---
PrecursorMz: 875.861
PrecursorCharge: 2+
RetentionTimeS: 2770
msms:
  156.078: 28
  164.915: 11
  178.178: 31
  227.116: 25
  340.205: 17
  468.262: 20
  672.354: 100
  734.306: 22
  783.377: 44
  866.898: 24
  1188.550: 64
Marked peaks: y1+ 156.078, y2+ 227.116, y3+ 340.205, y4+ 468.262, y6+ 672.354, y7-NH3+ 783.377, y10+ 1188.550
Likeliest peptide: ESEGC[Carbamidomethyl]DC[Carbamidomethyl]LQGFQLAH - probable, 90%
Modifications: carbamidomethylation on C5 and carbamidomethylation on C7
Bond coverage: 6 of 14
Source protein: Tubulin beta chain (betaTub97EF, Q9VAX7)
Residues: 123-137
Order taken from the database: E1-C5, D6-Q9, G10-F11

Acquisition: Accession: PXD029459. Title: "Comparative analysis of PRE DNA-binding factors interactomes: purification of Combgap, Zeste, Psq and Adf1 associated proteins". Sample origin: Drosophila melanogaster. Cleavage enzyme: trypsin. Spectrometer: Orbitrap Fusion Lumos.